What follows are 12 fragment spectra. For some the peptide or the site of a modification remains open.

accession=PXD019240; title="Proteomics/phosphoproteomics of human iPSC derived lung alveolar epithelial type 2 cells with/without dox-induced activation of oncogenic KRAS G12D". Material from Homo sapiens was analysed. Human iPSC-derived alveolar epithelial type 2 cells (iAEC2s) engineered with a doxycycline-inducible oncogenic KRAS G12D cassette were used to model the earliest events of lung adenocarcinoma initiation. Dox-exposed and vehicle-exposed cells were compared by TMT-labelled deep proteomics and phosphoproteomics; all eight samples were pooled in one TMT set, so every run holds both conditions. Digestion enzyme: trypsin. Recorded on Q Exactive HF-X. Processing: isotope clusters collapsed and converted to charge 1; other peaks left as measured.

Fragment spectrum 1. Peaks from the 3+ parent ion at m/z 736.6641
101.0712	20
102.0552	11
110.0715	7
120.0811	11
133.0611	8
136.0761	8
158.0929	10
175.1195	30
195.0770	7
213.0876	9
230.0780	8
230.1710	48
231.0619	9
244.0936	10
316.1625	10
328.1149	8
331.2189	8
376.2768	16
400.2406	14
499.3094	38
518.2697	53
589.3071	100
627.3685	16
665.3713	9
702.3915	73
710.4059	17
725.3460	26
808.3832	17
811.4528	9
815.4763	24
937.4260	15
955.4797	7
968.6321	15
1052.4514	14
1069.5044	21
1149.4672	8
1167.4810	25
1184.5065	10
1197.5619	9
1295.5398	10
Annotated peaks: {"589.3071": "y6", "702.3915": "y7", "518.2697": "y5", "230.1710": "whole tag", "499.3094": "b3-H3PO4", "175.1195": "y1", "725.3460": "b4", "1167.4810": "b8-H3PO4", "815.4763": "y8", "101.0712": "imm Q", "808.3832": "b5-H3PO4", "627.3685": "b4-H3PO4", "937.4260": "b6-H3PO4", "1052.4514": "b7-H3PO4", "400.2406": "b2-H3PO4", "102.0552": "imm E", "244.0936": "int(DQ)", "158.0929": "y1-NH3", "1295.5398": "b9-H3PO4", "316.1625": "y3-NH3", "231.0619": "int(DD)", "331.2189": "b1"}
Suggested sequence: [TMT6plex]-TS[Phospho]VQT[Phospho]EDDQLIAGQSAR
Confidence: probable
Could also be: nothing close
Monoisotopic mass: 2206.9711 Da | Mass error: -0.3 ppm | Neutral mass: 2206.970 Da | Order taken from the database: S2-Q4, T5-Q9, G13-A16

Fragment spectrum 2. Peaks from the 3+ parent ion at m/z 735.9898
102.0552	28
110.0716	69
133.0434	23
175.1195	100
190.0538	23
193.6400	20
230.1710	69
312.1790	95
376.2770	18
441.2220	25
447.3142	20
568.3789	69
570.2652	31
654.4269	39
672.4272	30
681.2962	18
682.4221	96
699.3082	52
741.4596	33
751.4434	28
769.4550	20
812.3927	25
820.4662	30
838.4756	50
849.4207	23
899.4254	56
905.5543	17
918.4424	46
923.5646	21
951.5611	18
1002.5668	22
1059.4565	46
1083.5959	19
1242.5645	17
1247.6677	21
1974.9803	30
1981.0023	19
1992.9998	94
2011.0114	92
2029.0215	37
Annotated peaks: {"175.1195": "y1", "682.4221": "b4-H3PO4", "312.1790": "y2", "568.3789": "b3-H3PO4", "230.1710": "whole tag", "110.0716": "imm H", "899.4254": "y7", "699.3082": "y5", "1059.4565": "y8", "570.2652": "y4", "102.0552": "imm E", "812.3927": "y6", "441.2220": "y3", "133.0434": "imm C(cam)", "849.4207": "b5-H2O", "769.4550": "b5-H3PO4", "193.6400": "b1++", "681.2962": "y5-H2O"}
Suggested sequence: [TMT6plex]-RLS[Phospho]NSS[Phospho]LC[Carbamidomethyl]SIEEEHR
Confidence: favoured
Could also be: [TMT6plex]-RLSNS[Phospho]S[Phospho]LC[Carbamidomethyl]SIEEEHR [outside chance]; [TMT6plex]-RLS[Phospho]NS[Phospho]SLC[Carbamidomethyl]SIEEEHR [outside chance]
The doubt is over which residue is modified.
From protein: Ral GTPase-activating protein subunit alpha-2 (RALGAPA2, Q2PPJ7) | Location: 371-385 | Neutral mass: 2204.948 Da

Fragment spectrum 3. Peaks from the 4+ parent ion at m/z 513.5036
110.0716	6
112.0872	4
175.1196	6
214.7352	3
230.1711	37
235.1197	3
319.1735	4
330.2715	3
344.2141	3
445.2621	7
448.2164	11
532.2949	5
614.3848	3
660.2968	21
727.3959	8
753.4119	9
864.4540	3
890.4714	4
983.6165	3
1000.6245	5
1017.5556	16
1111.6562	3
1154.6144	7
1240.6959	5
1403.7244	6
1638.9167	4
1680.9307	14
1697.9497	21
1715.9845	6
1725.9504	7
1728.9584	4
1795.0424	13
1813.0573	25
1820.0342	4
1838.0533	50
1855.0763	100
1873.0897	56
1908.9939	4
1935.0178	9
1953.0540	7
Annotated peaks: {"230.1711": "whole tag", "660.2968": "y6", "1017.5556": "y7", "448.2164": "y4", "753.4119": "b10-H3PO4++", "1154.6144": "y8", "445.2621": "b2", "175.1196": "y1", "110.0716": "imm H", "532.2949": "b3", "319.1735": "y3", "112.0872": "imm R-NH3", "344.2141": "b1"}
Suggested sequence: [TMT6plex]-NTSTS[Phospho]PHK[TMT6plex]PDEGSR
Confidence: probable
Could also be: [TMT6plex]-NTST[Phospho]SPHK[TMT6plex]PDEGSR [outside chance]
The doubt is over which residue is modified.
Monoisotopic mass: 2049.9886 Da | Mass error: -1.6 ppm | From protein: Transcription factor SOX-6 (SOX6, P35712) | Location: 94-107 | Neutral mass: 2049.985 Da | Order taken from the database: T4-P6, P9-D10, G12-S13

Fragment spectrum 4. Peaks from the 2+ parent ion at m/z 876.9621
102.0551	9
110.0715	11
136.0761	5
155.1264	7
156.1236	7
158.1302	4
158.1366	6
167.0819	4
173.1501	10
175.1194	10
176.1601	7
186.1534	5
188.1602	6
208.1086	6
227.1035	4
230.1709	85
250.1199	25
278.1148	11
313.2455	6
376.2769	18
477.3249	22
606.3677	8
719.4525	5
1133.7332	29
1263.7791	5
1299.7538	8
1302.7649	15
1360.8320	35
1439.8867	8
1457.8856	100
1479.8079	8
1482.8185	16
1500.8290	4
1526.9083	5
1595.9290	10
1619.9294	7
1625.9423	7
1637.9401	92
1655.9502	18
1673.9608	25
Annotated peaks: {"230.1709": "whole tag", "1133.7332": "y6", "477.3249": "y2", "376.2769": "y1", "102.0551": "a1", "606.3677": "y3", "719.4525": "y4"}
Suggested sequence: [Acetyl]-SS[Phospho]PPEGK[TMT6plex]LETK[TMT6plex]
Confidence: uncertain
Could also be: [Acetyl]-S[Phospho]SPPEGK[TMT6plex]LETK[TMT6plex] [outside chance]
The doubt is over which residue is modified.
From protein: Death-associated protein 1 (DAP, P51397) | Location: 2-12 | Neutral mass: 1751.910 Da

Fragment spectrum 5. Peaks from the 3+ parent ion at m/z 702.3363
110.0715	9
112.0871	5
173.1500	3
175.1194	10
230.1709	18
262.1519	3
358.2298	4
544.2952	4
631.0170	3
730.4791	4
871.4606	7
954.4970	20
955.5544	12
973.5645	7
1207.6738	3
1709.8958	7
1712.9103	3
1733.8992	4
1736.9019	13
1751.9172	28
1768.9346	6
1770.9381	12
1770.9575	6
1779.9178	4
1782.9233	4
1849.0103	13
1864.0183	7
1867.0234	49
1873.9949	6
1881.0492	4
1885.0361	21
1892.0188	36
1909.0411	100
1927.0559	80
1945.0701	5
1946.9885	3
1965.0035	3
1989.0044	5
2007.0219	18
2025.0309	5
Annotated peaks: {"954.4970": "b7-H3PO4", "230.1709": "whole tag", "955.5544": "y6-H3PO4", "175.1194": "y1", "871.4606": "b6", "112.0871": "imm R-NH3", "358.2298": "b1", "544.2952": "b3"}
Suggested sequence: [TMT6plex]-QGEGNRT[Phospho]PES[Phospho]QK[TMT6plex]R
Confidence: probable
Could also be: nothing close
Monoisotopic mass: 2103.9869 Da | Mass error: +0.1 ppm | From protein: Solute carrier family 12 member 8 (SLC12A8, A0AV02) | Location: 479-491 | Neutral mass: 2103.987 Da | Order taken from the database: G2-E3, G4-R6, T7-K12

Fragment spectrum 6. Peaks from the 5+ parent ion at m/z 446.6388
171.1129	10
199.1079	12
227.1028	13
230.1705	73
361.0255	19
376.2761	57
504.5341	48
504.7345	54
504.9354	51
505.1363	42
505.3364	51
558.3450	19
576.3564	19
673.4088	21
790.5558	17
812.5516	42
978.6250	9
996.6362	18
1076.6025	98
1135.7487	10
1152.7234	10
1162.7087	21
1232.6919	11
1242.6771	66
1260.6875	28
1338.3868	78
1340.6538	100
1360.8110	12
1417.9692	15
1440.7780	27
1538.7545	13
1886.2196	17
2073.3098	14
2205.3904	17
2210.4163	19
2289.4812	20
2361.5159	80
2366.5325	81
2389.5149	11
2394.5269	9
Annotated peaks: {"1340.6538": "b7-H2O", "1076.6025": "b5-H2O", "230.1705": "whole tag", "376.2761": "y1", "812.5516": "b3-H3PO4", "1260.6875": "b7-H3PO4", "673.4088": "y4", "558.3450": "y3-H2O", "576.3564": "y3", "996.6362": "b5-H3PO4", "1538.7545": "b9-H2O"}
Suggested sequence: [TMT6plex]-K[TMT6plex]RS[Phospho]PSPS[Phospho]PTPEAK[TMT6plex]
Confidence: uncertain
Could also be: [TMT6plex]-K[TMT6plex]RS[Phospho]PS[Phospho]PSPTPEAK[TMT6plex] [outside chance]; [TMT6plex]-K[TMT6plex]RSPS[Phospho]PS[Phospho]PTPEAK[TMT6plex] [outside chance]; [TMT6plex]-K[TMT6plex]RS[Phospho]PSPSPT[Phospho]PEAK[TMT6plex] [outside chance]
The doubt is over which residue is modified.
From protein: SWI/SNF complex subunit SMARCC2 (SMARCC2, Q8TAQ2) | Location: 300-312 | Neutral mass: 2228.158 Da

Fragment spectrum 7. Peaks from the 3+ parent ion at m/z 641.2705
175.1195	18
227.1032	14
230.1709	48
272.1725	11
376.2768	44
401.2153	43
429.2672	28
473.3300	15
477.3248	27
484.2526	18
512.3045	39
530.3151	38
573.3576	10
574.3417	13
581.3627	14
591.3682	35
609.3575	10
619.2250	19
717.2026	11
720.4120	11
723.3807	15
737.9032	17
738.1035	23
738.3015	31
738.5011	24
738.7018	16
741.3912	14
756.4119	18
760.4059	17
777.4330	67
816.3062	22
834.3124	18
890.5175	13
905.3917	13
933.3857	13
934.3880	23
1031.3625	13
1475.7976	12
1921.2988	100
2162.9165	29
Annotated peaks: {"230.1709": "whole tag", "401.2153": "y3", "512.3045": "b3-H2O", "530.3151": "b3", "429.2672": "b2", "484.2526": "y4-H3PO4", "175.1195": "y1", "756.4119": "b5", "741.3912": "y7-H3PO4", "905.3917": "b6-H2O", "609.3575": "b4-H2O"}
Suggested sequence: [TMT6plex]-AQTPES[Phospho]C[Carbamidomethyl]GSLT[Phospho]PER
Confidence: probable
Could also be: nothing close
Monoisotopic mass: 1920.7893 Da | Mass error: +0.2 ppm | From protein: Filamin A-interacting protein 1-like (FILIP1L, Q4L180) | Location: 984-997 | Neutral mass: 1920.790 Da | Order taken from the database: A1-Q2, P4-E5, S6-T11, P12-E13

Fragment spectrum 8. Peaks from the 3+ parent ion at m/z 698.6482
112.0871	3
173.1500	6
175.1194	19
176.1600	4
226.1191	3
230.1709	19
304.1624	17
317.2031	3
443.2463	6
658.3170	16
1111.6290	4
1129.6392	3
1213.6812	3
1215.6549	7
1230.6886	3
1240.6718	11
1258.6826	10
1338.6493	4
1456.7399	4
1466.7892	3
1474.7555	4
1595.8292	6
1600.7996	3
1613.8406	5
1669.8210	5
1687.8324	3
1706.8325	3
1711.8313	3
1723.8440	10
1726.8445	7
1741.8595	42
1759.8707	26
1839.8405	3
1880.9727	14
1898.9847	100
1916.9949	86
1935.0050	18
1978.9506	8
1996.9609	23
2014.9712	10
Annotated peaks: {"230.1709": "whole tag", "175.1194": "y1", "304.1624": "y2", "658.3170": "y5", "1215.6549": "y8", "443.2463": "b3-H3PO4", "1338.6493": "b10-H3PO4", "112.0871": "imm R-NH3", "317.2031": "b1"}
Suggested sequence: [TMT6plex]-SGS[Phospho]GGGS[Phospho]AK[TMT6plex]EPQEER
Confidence: probable
Could also be: nothing close
Monoisotopic mass: 2092.9233 Da | Mass error: -0.3 ppm | From protein: Serine/threonine-protein kinase WNK1 (WNK1, Q9H4A3) | Location: 183-197 | Neutral mass: 2092.923 Da | Order taken from the database: G2-S7, A8-E10, P11-E13

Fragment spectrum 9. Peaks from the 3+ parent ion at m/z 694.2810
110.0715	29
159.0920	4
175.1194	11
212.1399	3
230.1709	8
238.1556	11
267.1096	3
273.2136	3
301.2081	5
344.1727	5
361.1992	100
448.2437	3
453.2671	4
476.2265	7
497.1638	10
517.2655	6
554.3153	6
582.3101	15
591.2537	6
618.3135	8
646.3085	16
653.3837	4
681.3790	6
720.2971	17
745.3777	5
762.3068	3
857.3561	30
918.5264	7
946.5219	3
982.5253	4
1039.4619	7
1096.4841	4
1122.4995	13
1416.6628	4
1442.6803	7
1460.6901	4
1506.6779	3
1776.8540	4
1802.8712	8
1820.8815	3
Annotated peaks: {"361.1992": "y2", "857.3561": "y6", "110.0715": "imm H", "720.2971": "y5", "646.3085": "b4-H3PO4", "175.1194": "y1", "497.1638": "int(S[Phospho]EVT)", "230.1709": "whole tag", "1039.4619": "y8-H3PO4", "476.2265": "y3", "591.2537": "y4", "517.2655": "b3-H3PO4", "301.2081": "b1", "344.1727": "y2-NH3", "745.3777": "b5-H3PO4", "159.0920": "imm W", "448.2437": "b2", "273.2136": "a1", "267.1096": "int(HE)"}
Suggested sequence: [TMT6plex]-AM[Oxidation]S[Phospho]EVTS[Phospho]LHEDDWR
Confidence: probable
Could also be: [TMT6plex]-AM[Oxidation]S[Phospho]EVT[Phospho]SLHEDDWR [outside chance]
The doubt is over which residue is modified.
Monoisotopic mass: 2079.8213 Da | Mass error: -0.1 ppm | From protein: Lipolysis-stimulated lipoprotein receptor (LSR, Q86X29) | Location: 430-443 | Neutral mass: 2079.821 Da | Order taken from the database: S3-L8

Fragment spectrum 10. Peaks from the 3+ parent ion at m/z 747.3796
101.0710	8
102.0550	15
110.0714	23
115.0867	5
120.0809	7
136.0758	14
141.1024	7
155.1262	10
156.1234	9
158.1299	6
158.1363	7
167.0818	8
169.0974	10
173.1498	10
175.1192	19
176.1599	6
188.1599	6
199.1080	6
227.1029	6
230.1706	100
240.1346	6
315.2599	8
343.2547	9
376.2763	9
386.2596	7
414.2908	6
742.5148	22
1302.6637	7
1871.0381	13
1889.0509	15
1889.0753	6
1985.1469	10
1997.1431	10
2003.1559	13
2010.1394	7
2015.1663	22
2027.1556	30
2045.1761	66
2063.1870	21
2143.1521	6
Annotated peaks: {"230.1706": "whole tag", "742.5148": "y4", "175.1192": "y1", "343.2547": "b1", "315.2599": "a1", "120.0809": "imm F", "414.2908": "b2"}
Suggested sequence: [TMT6plex]-IAAS[Phospho]SSFRSS[Phospho]DK[TMT6plex]PIR
Confidence: outside chance
Could also be: [TMT6plex]-IAAS[Phospho]SSFRS[Phospho]SDK[TMT6plex]PIR [outside chance]; [TMT6plex]-IAAS[Phospho]S[Phospho]SFRSSDK[TMT6plex]PIR [outside chance]; [TMT6plex]-IAASS[Phospho]SFRSS[Phospho]DK[TMT6plex]PIR [outside chance]
The doubt is over which residue is modified.
Neutral mass: 2239.117 Da

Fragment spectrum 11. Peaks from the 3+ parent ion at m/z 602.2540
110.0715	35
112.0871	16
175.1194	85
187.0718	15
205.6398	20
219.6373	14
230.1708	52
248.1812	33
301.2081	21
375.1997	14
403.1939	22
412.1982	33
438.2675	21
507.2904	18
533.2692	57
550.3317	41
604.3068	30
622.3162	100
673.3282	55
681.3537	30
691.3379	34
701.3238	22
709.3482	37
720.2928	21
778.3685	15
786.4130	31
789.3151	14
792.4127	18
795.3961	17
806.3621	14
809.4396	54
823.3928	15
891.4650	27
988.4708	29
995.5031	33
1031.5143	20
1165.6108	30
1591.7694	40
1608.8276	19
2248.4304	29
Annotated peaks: {"622.3162": "b4-H3PO4", "175.1194": "y1", "533.2692": "y5", "673.3282": "y7-H3PO4", "230.1708": "whole tag", "709.3482": "b5-H3PO4", "110.0715": "imm H", "412.1982": "b6-H3PO4++", "786.4130": "y8-H3PO4", "604.3068": "y6", "438.2675": "b2", "720.2928": "b4", "301.2081": "b1", "507.2904": "b3-H3PO4", "112.0871": "imm R-NH3", "823.3928": "b6-H3PO4", "789.3151": "b5-H2O", "219.6373": "b2++", "375.1997": "y3"}
Suggested sequence: [TMT6plex]-AHS[Phospho]DSNLS[Phospho]ASAAER
Confidence: secure
Could also be: nothing close
Monoisotopic mass: 1803.7393 Da | Mass error: +0.5 ppm | From protein: Protein FAM199X (FAM199X, Q6PEV8) | Location: 314-327 | Neutral mass: 1803.740 Da | Order taken from the database: S3-D4, S5-S8, S10-A11, A12-E13

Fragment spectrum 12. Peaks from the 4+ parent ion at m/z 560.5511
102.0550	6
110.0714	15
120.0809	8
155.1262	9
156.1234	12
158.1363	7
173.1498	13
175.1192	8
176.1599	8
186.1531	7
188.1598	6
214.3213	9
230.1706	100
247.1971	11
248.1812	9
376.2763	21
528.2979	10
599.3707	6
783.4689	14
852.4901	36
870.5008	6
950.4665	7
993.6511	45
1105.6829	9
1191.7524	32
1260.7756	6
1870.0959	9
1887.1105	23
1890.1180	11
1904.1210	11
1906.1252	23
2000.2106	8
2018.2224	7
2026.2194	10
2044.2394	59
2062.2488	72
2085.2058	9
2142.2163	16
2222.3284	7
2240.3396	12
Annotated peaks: {"230.1706": "whole tag", "993.6511": "y4", "1191.7524": "y6", "376.2763": "y1", "783.4689": "b5-H3PO4", "528.2979": "b3-H3PO4", "950.4665": "b6-H3PO4", "1260.7756": "y7-H3PO4"}
Suggested sequence: [TMT6plex]-T[Phospho]QSVRS[Phospho]PTPYK[TMT6plex]K[TMT6plex]
Confidence: uncertain
Could also be: [TMT6plex]-TQS[Phospho]VRS[Phospho]PTPYK[TMT6plex]K[TMT6plex] [outside chance]; [TMT6plex]-T[Phospho]QSVRSPT[Phospho]PYK[TMT6plex]K[TMT6plex] [outside chance]; [TMT6plex]-TQS[Phospho]VRSPT[Phospho]PYK[TMT6plex]K[TMT6plex] [outside chance]
The doubt is over which residue is modified.
From protein: 1-phosphatidylinositol 3-phosphate 5-kinase (PIKFYVE, Q9Y2I7) | Location: 83-94 | Neutral mass: 2238.175 Da